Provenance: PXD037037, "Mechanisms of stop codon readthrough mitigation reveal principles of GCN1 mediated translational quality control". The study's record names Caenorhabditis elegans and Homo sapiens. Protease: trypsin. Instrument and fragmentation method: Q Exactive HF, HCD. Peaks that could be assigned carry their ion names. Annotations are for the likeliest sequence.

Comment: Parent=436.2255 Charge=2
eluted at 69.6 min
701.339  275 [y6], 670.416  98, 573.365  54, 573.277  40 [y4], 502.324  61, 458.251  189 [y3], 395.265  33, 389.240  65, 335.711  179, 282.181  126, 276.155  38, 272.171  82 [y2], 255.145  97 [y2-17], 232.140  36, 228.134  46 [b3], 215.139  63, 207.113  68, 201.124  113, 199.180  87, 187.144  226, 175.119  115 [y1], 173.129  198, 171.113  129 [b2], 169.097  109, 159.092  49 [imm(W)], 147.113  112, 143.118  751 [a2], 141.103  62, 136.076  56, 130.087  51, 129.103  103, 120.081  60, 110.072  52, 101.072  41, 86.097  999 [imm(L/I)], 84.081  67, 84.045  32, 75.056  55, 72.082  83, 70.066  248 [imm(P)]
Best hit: GIGADWPR (99%)
Chemical formula: C39H58N12O11 | Precursor error: +1.9 ppm | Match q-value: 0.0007 | Protein's organism: Caenorhabditis elegans | Order not fixed by the main ion series: G1-I2
Further peaks fit a co-eluting peptide: ISPALLEK, 2+, precursor 435.77. Ions: y1 = 147.113, b2 = 201.124, y2 = 276.155, y3 = 389.240, y4 = 502.324, y5 = 573.365, y6 = 670.416